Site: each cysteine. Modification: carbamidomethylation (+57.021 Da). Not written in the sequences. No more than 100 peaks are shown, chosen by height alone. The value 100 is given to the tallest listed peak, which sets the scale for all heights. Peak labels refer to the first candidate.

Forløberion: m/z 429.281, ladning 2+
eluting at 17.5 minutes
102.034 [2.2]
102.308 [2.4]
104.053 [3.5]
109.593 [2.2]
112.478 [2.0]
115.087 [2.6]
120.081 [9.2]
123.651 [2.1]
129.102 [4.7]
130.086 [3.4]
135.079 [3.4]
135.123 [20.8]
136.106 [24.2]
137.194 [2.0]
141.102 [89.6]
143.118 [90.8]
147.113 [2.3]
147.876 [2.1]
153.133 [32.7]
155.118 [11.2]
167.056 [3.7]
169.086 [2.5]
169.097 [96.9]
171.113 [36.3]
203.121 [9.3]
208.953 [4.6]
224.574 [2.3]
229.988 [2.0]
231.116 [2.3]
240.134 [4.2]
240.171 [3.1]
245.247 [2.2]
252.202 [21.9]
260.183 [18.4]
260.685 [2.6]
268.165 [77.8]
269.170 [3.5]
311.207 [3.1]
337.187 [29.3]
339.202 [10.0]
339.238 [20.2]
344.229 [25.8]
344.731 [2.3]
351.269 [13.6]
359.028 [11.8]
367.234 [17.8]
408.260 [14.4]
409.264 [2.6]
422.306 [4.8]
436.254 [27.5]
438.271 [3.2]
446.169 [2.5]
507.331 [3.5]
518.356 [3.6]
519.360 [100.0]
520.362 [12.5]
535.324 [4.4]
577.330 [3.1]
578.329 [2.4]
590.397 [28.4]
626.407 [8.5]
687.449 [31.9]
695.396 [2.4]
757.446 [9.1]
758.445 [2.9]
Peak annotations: 135.12 = y1-18 | 136.11 = y1-17 | 141.10 = internal AP-28 | 143.12 = a2 | 153.13 = y1 | 169.10 = internal AP | 171.11 = b2 | 240.13 = internal APA | 240.17 = a3 | 252.20 = y2 | 260.18 = y5^2 | 260.69 = y5^2 iso1 | 268.17 = b3 | 269.17 = b3 iso1 | 311.21 = a4 | 337.19 = internal APAP | 339.20 = b4 | 344.23 = y7^2 | 344.73 = y7^2 iso1 | 351.27 = y3 | 367.23 = internal PAVV | 408.26 = a5 | 409.26 = a5 iso1 | 422.31 = y4 | 436.25 = b5 | 519.36 = y5 | 520.36 = y5 iso1 | 535.32 = internal PAPAVV | 590.40 = y6 | 687.45 = y7
Top candidate: VAPAPAVVK[+6.0201] 99%
Chemical formula: C34[13C]6H70N10O10; Share of listed intensity explained: 84%; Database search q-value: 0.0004; Organism: Mus musculus; Precursor neutral mass: 856.547 Da

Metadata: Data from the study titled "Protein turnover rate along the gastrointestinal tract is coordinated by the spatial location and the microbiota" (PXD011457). Sample origin: Mus musculus. Epithelial cells were lysed in boiling SDS buffer, digested with LysC by FASP and fractionated by SAX into pH fractions. Mucus samples were prepared by FASP with guanidinium chloride. Analysis was by nanoLC-MS/MS on a Q Exactive. Frag. method: HCD.